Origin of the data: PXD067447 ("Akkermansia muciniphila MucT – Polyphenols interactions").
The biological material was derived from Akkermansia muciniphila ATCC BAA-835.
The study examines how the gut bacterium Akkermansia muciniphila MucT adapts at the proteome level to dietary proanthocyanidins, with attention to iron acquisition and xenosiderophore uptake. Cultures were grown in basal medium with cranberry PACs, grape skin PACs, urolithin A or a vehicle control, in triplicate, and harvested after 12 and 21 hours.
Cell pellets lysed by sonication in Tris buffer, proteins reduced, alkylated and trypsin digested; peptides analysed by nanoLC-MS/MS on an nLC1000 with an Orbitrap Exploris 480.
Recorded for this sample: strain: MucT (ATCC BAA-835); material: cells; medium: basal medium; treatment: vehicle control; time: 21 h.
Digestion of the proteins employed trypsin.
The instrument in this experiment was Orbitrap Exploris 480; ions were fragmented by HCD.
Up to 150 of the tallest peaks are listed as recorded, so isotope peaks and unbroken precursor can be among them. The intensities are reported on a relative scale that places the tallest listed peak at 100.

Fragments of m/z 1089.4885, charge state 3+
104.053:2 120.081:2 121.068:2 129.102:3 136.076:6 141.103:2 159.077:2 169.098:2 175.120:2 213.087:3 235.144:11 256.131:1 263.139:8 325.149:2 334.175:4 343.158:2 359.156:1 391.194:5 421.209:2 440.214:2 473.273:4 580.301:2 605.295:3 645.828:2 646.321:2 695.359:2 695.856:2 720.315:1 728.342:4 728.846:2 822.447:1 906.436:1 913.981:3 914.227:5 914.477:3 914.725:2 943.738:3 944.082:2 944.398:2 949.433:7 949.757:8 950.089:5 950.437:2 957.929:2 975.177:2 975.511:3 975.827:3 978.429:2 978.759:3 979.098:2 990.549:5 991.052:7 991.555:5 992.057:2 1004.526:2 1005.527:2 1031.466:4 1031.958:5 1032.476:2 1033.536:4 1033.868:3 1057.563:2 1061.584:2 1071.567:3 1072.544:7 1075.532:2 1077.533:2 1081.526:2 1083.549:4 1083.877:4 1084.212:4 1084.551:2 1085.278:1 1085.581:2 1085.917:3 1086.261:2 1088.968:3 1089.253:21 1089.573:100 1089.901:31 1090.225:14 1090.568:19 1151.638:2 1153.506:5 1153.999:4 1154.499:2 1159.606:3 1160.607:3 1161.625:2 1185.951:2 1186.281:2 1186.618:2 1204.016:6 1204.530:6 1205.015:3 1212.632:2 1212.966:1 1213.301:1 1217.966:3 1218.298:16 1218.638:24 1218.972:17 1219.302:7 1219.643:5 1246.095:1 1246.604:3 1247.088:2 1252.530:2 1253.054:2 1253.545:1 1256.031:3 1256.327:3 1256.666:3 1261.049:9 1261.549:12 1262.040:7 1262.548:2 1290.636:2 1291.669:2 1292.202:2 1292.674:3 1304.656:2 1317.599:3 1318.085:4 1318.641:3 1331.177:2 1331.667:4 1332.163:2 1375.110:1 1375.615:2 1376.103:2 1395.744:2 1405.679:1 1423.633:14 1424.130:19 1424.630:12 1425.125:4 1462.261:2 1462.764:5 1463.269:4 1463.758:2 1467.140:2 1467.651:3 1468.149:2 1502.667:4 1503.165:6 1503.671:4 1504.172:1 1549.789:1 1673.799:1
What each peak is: 175.120 [y1], 391.194 [y3], 605.295 [y5], 720.315 [y6], 728.342 [y12^2], 906.436 [y16^2], 957.929 [y17^2], 1031.466 [y18^2], 1153.506 [y20^2], 1204.016 [y21^2], 1261.049 [y22^2], 1317.599 [y23^2], 1375.110 [y24^2], 1423.633 [y25^2], 1467.140 [y26^2], 978.429 [y26^3], 1502.667 [y27^2], 263.139 [b2], 334.175 [b3], 421.209 [b4], 949.433 [y17-NH3^2], 1252.530 [y22-NH3^2], 235.144 [a2], 256.131 [int(ASP)], 440.214 [int(PDIN)], 120.081 [imm(F)], 136.076 [imm(Y)], 728.846 [y12^2 M+1], 978.759 [y26^3 M+1], 979.098 [y26^3 M+2], 1031.958 [y18^2 M+1], 1153.999 [y20^2 M+1], 1154.499 [y20^2 M+2], 1261.549 [y22^2 M+1], 1375.615 [y24^2 M+1], 1424.130 [y25^2 M+1], 1424.630 [y25^2 M+2], 1425.125 [y25^2 M+3], 1467.651 [y26^2 M+1], 1468.149 [y26^2 M+2], 1503.165 [y27^2 M+1], 1503.671 [y27^2 M+2], 1504.172 [y27^2 M+3]
Sequence: YVASPDINTEDFCAAVDYLSTRDDVDSER
Confidence: 99%
Next best: none
Modifications: none
Monoisotopic mass: 3265.4357 Da
Precursor error: +2.4 ppm
Share of listed intensity explained: 28%
Bonds covered: 16 of 28
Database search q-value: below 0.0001
Precursor neutral mass: 3265.444 Da